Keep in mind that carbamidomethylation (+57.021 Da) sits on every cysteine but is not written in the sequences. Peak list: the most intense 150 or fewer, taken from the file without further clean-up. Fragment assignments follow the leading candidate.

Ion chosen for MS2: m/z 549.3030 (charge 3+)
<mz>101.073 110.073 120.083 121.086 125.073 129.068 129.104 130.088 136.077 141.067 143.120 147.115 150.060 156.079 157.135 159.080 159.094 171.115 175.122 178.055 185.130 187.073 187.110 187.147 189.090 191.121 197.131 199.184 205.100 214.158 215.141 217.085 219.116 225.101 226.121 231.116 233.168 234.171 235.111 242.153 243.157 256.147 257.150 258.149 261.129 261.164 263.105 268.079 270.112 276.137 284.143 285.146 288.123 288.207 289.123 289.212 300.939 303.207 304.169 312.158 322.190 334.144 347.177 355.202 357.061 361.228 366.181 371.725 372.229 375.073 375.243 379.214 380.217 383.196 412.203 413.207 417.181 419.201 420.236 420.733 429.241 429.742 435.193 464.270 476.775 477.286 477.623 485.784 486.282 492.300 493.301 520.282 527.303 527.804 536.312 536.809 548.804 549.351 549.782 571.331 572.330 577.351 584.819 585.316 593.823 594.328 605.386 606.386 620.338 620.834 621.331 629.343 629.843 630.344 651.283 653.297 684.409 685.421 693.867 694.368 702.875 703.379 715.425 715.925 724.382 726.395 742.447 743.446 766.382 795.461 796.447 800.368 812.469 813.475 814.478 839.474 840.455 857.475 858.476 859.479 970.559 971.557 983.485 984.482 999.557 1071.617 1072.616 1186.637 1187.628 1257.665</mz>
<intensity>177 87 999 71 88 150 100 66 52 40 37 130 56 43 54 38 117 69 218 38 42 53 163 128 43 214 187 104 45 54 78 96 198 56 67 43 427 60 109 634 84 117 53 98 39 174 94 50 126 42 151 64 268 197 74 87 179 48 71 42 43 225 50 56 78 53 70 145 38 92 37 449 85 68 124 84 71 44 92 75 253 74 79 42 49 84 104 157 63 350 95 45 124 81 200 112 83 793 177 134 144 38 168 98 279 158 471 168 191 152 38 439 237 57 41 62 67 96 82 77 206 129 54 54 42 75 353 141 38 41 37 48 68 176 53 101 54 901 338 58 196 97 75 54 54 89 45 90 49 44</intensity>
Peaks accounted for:
y_1 +R	175.122
y_2 +F	322.190
y_3 +G	379.214
y_4 +I	492.300
y_5 +L	605.386
y_6 +H	742.447
y_6²⁺	371.725
y_7 +N[Deamidated]	857.475
y_7²⁺	429.241
y_8 +L	970.559
y_8²⁺	485.784
y_9 +T	1071.617
y_9²⁺	536.312
y_10 +D	1186.637
y_10²⁺	593.823
y_11 +A	1257.665
y_11²⁺	629.343
y_12²⁺ +F	702.875
b_2 +GA	129.068
b_3 +L	242.153
y_7-NH3	840.455
y_9-H2O²⁺	527.303
y_10-H2O²⁺	584.819
y_11-H2O²⁺	620.338
y_12-H2O²⁺	693.867
a_2	101.073
a_3	214.158
internal IG-CO	143.120
internal AL-CO	157.135
internal AD-CO	159.080
internal IG	171.115
internal AL	185.130
internal AD	187.073
internal TL-CO	187.147
internal DT-CO	189.090
internal FA-CO	191.121
internal TL-H2O	197.131
internal GF	205.100
internal TL	215.141
internal DT	217.085
internal FA	219.116
internal LF-CO	233.168
internal LF	261.164
internal ADT-H2O	270.112
internal ADT	288.123
internal FAD	334.144
internal LN[Deamidated]H	366.181
internal FADT	435.193
imm. H	110.073
imm. F	120.083
imm. F isotope	121.086
internal LF-CO isotope	234.171
b_3 isotope	243.157
y_6²⁺ isotope	372.229
y_3 isotope	380.217
y_7²⁺ isotope	429.742
y_8²⁺ isotope	486.282
y_4 isotope	493.301
y_9-H2O²⁺ isotope	527.804
y_9²⁺ isotope	536.809
y_10-H2O²⁺ isotope	585.316
y_10²⁺ isotope	594.328
y_5 isotope	606.386
y_11²⁺ isotope	629.843
y_11²⁺ 2nd isotope	630.344
y_12-H2O²⁺ isotope	694.368
y_12²⁺ isotope	703.379
y_6 isotope	743.446
y_7 isotope	858.476
y_7 2nd isotope	859.479
y_8 isotope	971.557
y_9 isotope	1072.616
Hits:
  GALFADTLN[Deamidated]HLIGFR - 99%
Modifications: deamidation on N9
Chemical formula: C76H116N20O21
Mass error: +15.0 ppm
Bond coverage: 13 of 14
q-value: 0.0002
Observed mass: 1644.887 Da

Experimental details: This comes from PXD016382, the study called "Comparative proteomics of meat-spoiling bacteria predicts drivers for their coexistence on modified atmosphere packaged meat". Experimental condition: material: bacterial cells; medium: meat simulation medium; time: exponential growth phase. Digestion protease: trypsin. Instrument: Q Exactive HF-X (fragmentation by HCD).